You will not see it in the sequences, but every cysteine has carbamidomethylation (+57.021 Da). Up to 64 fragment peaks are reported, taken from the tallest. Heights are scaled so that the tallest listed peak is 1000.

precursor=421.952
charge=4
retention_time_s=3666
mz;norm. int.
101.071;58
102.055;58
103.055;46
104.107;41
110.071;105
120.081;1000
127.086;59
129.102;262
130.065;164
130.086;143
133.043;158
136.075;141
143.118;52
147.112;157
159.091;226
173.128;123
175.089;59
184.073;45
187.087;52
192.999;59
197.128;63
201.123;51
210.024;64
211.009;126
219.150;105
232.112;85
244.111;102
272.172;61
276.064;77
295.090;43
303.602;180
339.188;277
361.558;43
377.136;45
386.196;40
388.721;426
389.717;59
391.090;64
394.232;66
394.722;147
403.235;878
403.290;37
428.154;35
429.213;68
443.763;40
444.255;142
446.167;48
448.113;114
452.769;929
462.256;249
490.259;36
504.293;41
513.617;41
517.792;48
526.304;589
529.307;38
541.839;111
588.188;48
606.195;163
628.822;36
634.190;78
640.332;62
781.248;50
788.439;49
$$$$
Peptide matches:
* CDDGWFVGTSRRTK	very high
Elemental formula: C71H109N23O23S; Monoisotopic mass: 1683.7787 Da; Share of listed intensity explained: 59%; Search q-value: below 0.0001; Precursor neutral mass: 1683.779 Da; Order not shown by the fragments: C1-D2, G8-T13
What each peak is:
* 120.081 = immonium F
* 129.102 = y1-H2O
* 130.086 = y1-NH3
* 133.043 = a1
* 147.112 = y1
* 159.091 = immonium W
* 272.172 = y4-NH3^2
* 276.064 = b2
* 391.090 = b3
* 394.232 = y7-H2O^2
* 394.722 = y7-NH3^2
* 403.235 = y7^2
* 443.763 = y8-H2O^2
* 444.255 = y8-NH3^2
* 448.113 = b4
* 452.769 = y8^2
* 517.792 = y9-NH3^2
* 526.304 = y9^2
* 606.195 = a5
* 634.190 = b5
* 788.439 = y7-NH3

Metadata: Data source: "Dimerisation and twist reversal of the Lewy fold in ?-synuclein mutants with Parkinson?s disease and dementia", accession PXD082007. organism=Homo sapiens. Recorded for this sample: material: brain; extract: sarkosyl-insoluble fraction; clinical group: Parkinson's disease; method: label-free LC-MS/MS, Q Exactive Plus. The digest was prepared with trypsin. Dissociation method: HCD.